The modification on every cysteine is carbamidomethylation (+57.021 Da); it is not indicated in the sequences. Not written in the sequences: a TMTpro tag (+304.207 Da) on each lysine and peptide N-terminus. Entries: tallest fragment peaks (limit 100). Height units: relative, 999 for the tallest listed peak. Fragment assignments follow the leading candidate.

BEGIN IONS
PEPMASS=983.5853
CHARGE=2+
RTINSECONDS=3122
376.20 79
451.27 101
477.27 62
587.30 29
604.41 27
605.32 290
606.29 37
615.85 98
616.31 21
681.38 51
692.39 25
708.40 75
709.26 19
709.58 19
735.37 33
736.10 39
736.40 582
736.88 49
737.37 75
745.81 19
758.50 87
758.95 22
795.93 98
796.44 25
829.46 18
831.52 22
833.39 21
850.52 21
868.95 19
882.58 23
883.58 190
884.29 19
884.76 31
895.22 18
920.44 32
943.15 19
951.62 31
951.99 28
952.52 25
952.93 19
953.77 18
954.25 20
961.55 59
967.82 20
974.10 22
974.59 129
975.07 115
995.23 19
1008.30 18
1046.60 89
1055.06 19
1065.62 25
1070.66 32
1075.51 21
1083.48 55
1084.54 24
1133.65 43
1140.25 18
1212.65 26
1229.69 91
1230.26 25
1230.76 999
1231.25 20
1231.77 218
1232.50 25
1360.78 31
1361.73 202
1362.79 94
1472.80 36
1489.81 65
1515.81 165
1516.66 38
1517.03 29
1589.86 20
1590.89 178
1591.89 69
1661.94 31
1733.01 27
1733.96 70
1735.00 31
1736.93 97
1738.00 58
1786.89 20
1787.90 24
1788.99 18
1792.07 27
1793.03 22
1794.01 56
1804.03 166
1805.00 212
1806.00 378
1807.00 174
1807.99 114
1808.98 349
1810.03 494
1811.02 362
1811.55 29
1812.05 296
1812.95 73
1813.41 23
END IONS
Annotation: y1 +K (451.27), y2 +K (883.58), y3 +Y (1046.60), y4 +S (1133.65), y5 +P (1230.76), y5^2 (615.85), y6 +M (1361.73), y6^2 (681.38), y7 +Q (1489.81), y8 +T (1590.89), y8^2 (795.93), b1 +A (376.20), b2 +T (477.27), b3 +Q (605.32), b4 +M (736.40), b5 +P (833.39), b6 +S (920.44), b7 +Y (1083.48), b8 +K (1515.81), b8^2 (758.50), y5-H2O (1212.65), y7-NH3 (1472.80), b3-H2O (587.30), b7-H2O (1065.62), a4 (708.40), precursor-H2O^2 (974.59), b3 iso1 (606.29), b7 iso1 (1084.54), y6 iso1 (1362.79), b8 iso1 (1516.66), y8 iso1 (1591.89)
Leading candidate: ATQMPSYKK - almost certain, 99%
Elemental formula: C70[13C]21H151N15[15N]6O23S
Intensity explained: 47%
Cleavages seen: 8 of 8
Order not shown by the fragments: none

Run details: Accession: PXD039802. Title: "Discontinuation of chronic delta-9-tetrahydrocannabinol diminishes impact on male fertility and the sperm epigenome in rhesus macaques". Sample: Macaca mulatta. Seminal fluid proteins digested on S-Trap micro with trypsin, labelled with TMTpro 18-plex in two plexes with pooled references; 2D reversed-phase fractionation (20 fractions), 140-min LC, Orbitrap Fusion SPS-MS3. Sample details: run type: fraction series; material: seminal fluid; mixed conditions: pre-THC, moderate THC, heavy THC and post-discontinuation samples plus pooled reference. Proteolytic enzyme: trypsin. Instrument for these spectra: Orbitrap Fusion. Fragment m/z values are accurate only to about 0.5.